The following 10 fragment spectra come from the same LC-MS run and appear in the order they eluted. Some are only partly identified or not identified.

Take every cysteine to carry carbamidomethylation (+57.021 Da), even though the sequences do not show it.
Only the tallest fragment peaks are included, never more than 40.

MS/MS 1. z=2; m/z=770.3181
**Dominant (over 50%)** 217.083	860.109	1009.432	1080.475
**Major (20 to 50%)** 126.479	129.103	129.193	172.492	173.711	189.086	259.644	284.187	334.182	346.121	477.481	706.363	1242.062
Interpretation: SEENAGETEESTEK (90%)
Monoisotopic mass: 1538.6220 Da
Peak identities:
129.103	y1-H2O
189.086	a2
217.083	b2
346.121	b3
1009.432	y9
1080.475	y10

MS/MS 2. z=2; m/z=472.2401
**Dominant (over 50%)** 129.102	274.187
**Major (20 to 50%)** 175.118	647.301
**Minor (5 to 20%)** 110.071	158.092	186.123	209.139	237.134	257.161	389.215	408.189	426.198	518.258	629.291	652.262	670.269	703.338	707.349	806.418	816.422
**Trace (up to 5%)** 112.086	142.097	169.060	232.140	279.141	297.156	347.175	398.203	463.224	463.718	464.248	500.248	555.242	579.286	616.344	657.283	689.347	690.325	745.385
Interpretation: HVQQFER (95%)
Monoisotopic mass: 942.4672 Da
Peak identities:
110.071	immonium H
112.086	immonium R-NH3
158.092	y1-NH3
175.118	y1
209.139	a2
237.134	b2
579.286	y4
689.347	y5-H2O
690.325	y5-NH3
707.349	y5
806.418	y6

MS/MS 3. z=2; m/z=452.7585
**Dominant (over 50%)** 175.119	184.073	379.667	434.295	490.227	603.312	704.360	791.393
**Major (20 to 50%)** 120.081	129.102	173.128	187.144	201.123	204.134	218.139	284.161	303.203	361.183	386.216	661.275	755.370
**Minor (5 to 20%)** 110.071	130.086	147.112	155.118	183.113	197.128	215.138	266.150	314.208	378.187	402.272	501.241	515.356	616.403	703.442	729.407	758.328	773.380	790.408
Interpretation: GGSSTLVVGK (99%)
Monoisotopic mass: 903.5025 Da
Peak identities:
129.102	y1-H2O
130.086	y1-NH3
147.112	y1
184.073	b3-H2O
204.134	y2
303.203	y3
402.272	y4
515.356	y5
616.403	y6
703.442	y7
Likely interfering peptide: LSTLEADR [z=2] - y1 175.119, b2 201.123, y3 361.183, y4 490.227, y5 603.312, y6 704.360, y7 791.393

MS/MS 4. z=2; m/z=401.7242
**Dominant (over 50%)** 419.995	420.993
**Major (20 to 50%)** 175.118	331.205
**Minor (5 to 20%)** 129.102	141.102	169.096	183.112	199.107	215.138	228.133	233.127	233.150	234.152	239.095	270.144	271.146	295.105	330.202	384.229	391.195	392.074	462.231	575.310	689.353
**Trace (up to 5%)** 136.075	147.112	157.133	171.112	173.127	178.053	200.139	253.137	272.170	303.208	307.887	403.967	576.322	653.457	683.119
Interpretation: LNLASER (70%); or LNISNNK (10%); or NLLASER (5%)
Peak identities (best match):
175.118	y1
200.139	a2
228.133	b2
391.195	y3
462.231	y4
575.310	y5
689.353	y6

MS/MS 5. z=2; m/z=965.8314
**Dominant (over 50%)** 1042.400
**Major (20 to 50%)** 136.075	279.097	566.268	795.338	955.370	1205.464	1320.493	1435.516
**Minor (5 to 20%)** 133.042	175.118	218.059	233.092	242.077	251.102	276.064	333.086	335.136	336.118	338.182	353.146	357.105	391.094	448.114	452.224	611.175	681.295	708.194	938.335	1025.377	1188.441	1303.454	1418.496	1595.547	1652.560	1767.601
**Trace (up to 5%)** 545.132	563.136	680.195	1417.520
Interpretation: YDGCDDYSCNDNNYR (99%)
Monoisotopic mass: 1929.6530 Da
Peak identities:
133.042	immonium C(cam)
136.075	immonium Y
175.118	y1
218.059	int GC
251.102	a2
276.064	int CD
279.097	b2
333.086	int DGC
336.118	b3
338.182	y2
391.094	int CDD
448.114	int DGCD
452.224	y3
566.268	y4
611.175	b5
681.295	y5
708.194	b6-H2O
795.338	y6
938.335	y7-NH3
955.370	y7
1025.377	y8-NH3
1042.400	y8
1188.441	y9-NH3
1205.464	y9
1303.454	y10-NH3
1320.493	y10
1418.496	y11-NH3
1435.516	y11
1595.547	y12
1652.560	y13
1767.601	y14

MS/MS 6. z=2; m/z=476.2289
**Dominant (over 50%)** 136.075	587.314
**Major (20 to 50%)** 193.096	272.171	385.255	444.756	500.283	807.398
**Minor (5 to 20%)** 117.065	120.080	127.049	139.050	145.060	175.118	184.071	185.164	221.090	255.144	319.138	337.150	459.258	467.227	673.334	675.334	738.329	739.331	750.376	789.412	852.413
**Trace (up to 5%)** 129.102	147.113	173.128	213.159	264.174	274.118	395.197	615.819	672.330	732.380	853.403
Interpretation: GSGYSDLPR (99%)
Monoisotopic mass: 950.4458 Da
Peak identities:
117.065	a2
127.049	b2-H2O
136.075	immonium Y
145.060	b2
175.118	y1
184.071	b3-H2O
193.096	int GY-CO
221.090	int GY
255.144	y2-NH3
272.171	y2
385.255	y3
395.197	y7-H2O 2+
467.227	parent-H2O 2+
500.283	y4
587.314	y5
750.376	y6
807.398	y7

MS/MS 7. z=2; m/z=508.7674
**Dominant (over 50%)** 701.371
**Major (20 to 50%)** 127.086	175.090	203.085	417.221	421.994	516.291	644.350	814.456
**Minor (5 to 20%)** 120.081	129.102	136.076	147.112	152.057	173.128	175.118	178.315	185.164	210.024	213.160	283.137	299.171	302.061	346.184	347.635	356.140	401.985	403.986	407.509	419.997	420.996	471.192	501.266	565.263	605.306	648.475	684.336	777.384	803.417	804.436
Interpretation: AMIGQVAGGGR (99%)
Monoisotopic mass: 1015.5233 Da
Peak identities:
175.090	a2
175.118	y1
203.085	b2
299.171	int IGQ
346.184	y4
417.221	y5
516.291	y6
644.350	y7
684.336	y8-NH3
701.371	y8
814.456	y9

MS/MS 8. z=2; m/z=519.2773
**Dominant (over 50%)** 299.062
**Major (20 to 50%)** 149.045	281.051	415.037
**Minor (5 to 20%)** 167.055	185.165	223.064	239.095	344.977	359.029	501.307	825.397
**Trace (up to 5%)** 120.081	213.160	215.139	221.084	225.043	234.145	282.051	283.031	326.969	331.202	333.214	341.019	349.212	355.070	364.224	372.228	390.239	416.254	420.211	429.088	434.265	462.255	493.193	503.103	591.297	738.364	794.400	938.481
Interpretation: VLSFEEVSK (90%)
Monoisotopic mass: 1036.5441 Da
Peak identities:
120.081	immonium F
185.165	a2
213.160	b2
234.145	y2
333.214	y3
462.255	y4
591.297	y5
738.364	y6
825.397	y7
938.481	y8

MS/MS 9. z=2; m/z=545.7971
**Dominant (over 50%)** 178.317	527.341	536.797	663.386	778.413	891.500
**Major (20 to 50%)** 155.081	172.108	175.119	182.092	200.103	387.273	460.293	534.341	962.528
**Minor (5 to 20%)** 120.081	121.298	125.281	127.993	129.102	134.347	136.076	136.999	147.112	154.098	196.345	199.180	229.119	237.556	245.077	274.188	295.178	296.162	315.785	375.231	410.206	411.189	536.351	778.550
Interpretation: QAIDEFLVR (99%)
Monoisotopic mass: 1089.5819 Da
Peak identities:
120.081	immonium F
172.108	a2
175.119	y1
182.092	b2-H2O
200.103	b2
229.119	int ID
245.077	int DE
274.188	y2
295.178	b3-H2O
296.162	b3-NH3
387.273	y3
410.206	b4-H2O
411.189	b4-NH3
534.341	y4
536.797	parent-H2O 2+
663.386	y5
778.413	y6
891.500	y7
962.528	y8

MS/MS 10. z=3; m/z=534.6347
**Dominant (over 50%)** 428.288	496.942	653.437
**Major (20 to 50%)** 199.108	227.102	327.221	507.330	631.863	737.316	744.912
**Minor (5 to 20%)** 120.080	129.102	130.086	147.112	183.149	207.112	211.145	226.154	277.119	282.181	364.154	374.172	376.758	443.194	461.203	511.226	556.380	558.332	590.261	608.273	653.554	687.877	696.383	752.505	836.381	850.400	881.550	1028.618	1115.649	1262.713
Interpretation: LPEFSFEVPKPAIK (99%)
Monoisotopic mass: 1600.8865 Da
Peak identities:
120.080	immonium F
129.102	y1-H2O
130.086	y1-NH3
147.112	y1
183.149	a2
199.108	int PE-CO
211.145	b2
226.154	int PK
227.102	int PE
277.119	int EF
282.181	int PAI
327.221	y6 2+
364.154	int EFS
374.172	int PEF
376.758	y7 2+
428.288	y4
461.203	int PEFS
496.942	y13 3+
507.330	int PKPAI
556.380	y5
558.332	y10 2+
608.273	int PEFSF
631.863	y11 2+
653.437	y6
687.877	y12-NH3 2+
696.383	y12 2+
737.316	int PEFSFE
744.912	y13 2+
752.505	y7
850.400	b7
881.550	y8
1028.618	y9
1115.649	y10
1262.713	y11

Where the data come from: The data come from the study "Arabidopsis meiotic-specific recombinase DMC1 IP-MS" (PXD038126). Taxonomy: Arabidopsis thaliana. Sample details: treatment: anti-FLAG immunoprecipitation. Proteolysis was carried out with trypsin. Run on Orbitrap Fusion Lumos, fragmented with HCD.